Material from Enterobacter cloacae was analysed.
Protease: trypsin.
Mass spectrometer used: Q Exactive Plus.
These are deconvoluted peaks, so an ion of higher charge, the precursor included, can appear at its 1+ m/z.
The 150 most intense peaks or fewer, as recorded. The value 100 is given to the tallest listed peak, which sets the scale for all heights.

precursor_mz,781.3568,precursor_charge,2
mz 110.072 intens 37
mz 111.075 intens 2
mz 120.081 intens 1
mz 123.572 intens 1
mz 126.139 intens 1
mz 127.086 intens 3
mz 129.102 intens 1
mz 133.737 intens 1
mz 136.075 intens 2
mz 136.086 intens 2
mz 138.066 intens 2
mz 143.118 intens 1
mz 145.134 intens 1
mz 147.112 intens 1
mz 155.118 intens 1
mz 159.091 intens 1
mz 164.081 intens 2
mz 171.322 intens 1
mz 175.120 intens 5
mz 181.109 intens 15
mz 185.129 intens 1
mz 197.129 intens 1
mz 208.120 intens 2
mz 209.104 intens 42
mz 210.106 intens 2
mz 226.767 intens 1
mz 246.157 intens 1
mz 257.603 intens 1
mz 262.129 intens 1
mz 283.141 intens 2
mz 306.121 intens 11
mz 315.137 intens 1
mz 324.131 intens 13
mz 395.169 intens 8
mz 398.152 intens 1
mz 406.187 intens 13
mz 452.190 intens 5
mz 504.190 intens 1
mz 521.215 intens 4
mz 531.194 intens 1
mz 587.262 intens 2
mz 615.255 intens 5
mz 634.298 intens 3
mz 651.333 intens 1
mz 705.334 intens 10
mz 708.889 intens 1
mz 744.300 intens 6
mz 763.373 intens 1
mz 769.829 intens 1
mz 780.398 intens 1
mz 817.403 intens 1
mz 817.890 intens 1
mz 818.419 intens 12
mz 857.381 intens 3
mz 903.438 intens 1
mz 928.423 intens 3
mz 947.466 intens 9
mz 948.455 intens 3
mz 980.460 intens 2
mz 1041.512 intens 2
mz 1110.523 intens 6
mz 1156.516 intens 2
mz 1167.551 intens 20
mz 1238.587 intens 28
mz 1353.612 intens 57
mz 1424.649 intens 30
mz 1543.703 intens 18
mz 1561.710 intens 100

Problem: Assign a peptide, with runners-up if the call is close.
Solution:
1. HADAGYEIAIDC(+57.02)AR, 0.99

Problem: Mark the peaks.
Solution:
m/z 175.120: y1 +R
m/z 246.157: y2 +A
m/z 406.187: y3 +C(+57.02)
m/z 521.215: y4 +D
m/z 634.298: y5 +I
m/z 705.334: y6 +A
m/z 818.419: y7 +I
m/z 947.466: y8 +E
m/z 1110.523: y9 +Y
m/z 1167.551: y10 +G
m/z 1238.587: y11 +A
m/z 1353.612: y12 +D
m/z 1424.649: y13 +A
m/z 209.104: b2 +HA
m/z 324.131: b3 +D
m/z 395.169: b4 +A
m/z 452.190: b5 +G
m/z 615.255: b6 +Y
m/z 744.300: b7 +E
m/z 857.381: b8 +I
m/z 928.423: b9 +A
m/z 1041.512: b10 +I
m/z 504.190: y4-NH3
m/z 306.121: b3-H2O
m/z 181.109: a2
m/z 587.262: a6
m/z 1561.710: precursor
m/z 185.129: int. IA
m/z 110.072: immonium H
m/z 136.075: immonium Y
m/z 111.075: immonium H iso1
m/z 210.106: b2 iso1

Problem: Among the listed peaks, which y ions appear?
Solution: y1, y2, y3, y4, y5, y6, y7, y8, y9, y10, y11, y12 and y13.

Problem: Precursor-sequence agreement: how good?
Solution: The m/z should be 781.3568 in theory, so the error is 0.0 ppm.

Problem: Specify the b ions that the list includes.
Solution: b2, b3, b4, b5, b6, b7, b8, b9 and b10.

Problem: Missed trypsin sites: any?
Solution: Count: 0.